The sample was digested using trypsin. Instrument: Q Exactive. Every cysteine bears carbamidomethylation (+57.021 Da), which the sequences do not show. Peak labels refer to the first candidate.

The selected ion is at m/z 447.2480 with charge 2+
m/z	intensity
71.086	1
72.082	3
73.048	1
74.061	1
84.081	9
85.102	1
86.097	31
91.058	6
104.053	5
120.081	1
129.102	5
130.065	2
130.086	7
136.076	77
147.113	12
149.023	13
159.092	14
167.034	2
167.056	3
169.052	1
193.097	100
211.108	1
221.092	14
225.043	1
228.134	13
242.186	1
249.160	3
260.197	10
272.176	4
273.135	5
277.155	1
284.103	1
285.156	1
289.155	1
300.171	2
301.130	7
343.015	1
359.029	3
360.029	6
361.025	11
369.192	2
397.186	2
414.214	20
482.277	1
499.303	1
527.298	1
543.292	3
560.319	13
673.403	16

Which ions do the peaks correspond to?
84.081 immonium K-NH3, 86.097 immonium L/I, 129.102 y1-H2O+, 130.086 y1-NH3+, 136.076 immonium Y, 147.113 y1+, 159.092 immonium W, 193.097 a2+, 221.092 b2+, 228.134 int(LN), 242.186 y2-H2O+, 249.160 int(YL-CO), 260.197 y2+, 272.176 int(WL-CO), 273.135 int(NW-CO), 277.155 int(YL), 300.171 int(WL), 301.130 int(NW), 414.214 int(LNW), 527.298 int(LNWL), 543.292 y4-NH3+, 560.319 y4+, 673.403 y5+

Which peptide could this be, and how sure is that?
  GYLNWLK [95%]

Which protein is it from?
Tumor necrosis factor ligand superfamily member 10 (A0A8C4H9Z6), residues 405 to 411.

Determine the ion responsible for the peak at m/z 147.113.
m/z 147.113 corresponds to y1+, i.e. the last residue (K), charge 1+.